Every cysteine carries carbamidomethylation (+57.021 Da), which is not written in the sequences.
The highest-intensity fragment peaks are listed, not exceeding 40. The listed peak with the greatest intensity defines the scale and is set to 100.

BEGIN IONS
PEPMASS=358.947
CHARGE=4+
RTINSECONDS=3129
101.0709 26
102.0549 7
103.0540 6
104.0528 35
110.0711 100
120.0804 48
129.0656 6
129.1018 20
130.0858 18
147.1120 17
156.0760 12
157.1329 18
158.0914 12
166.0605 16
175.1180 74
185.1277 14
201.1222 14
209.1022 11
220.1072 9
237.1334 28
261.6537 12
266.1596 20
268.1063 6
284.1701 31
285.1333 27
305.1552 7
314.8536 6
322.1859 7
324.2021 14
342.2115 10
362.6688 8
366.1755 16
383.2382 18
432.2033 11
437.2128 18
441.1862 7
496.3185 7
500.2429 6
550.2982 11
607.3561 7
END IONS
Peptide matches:
1) MDIHALQQIVHK	good
Chemical formula: C63H105N19O17S
Theoretical neutral mass: 1431.7657 Da
Share of listed intensity explained: 46%
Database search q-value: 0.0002
Taxon: Nitrospira moscoviensis
Neutral mass: 1431.759 Da
Ions assigned: Imm-Q = 101.0709, Imm-M = 104.0528, Imm-H = 110.0711, y1-H2O = 129.1018, y1-NH3 = 130.0858, y1 = 147.1120, y2-H2O = 266.1596, y2 = 284.1701, internal-IHA = 322.1859, internal-DIH = 366.1755, y3 = 383.2382, internal-DIHA = 437.2128, y4 = 496.3185, y5-NH3 = 607.3561

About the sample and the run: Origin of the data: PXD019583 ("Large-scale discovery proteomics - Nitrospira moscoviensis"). Sample source (organism): Nitrospira moscoviensis. The sample: run type: fraction series; strain: M-1; genome: NZ_CP011801.1; material: cells; medium: NOB mineral salts medium with nitrite; setting: membrane bioreactor, steady state; extract: soluble protein fraction, high pH reversed-phase fractionated; fraction: high pH fraction 6. Digest: trypsin. Recorded on Q Exactive.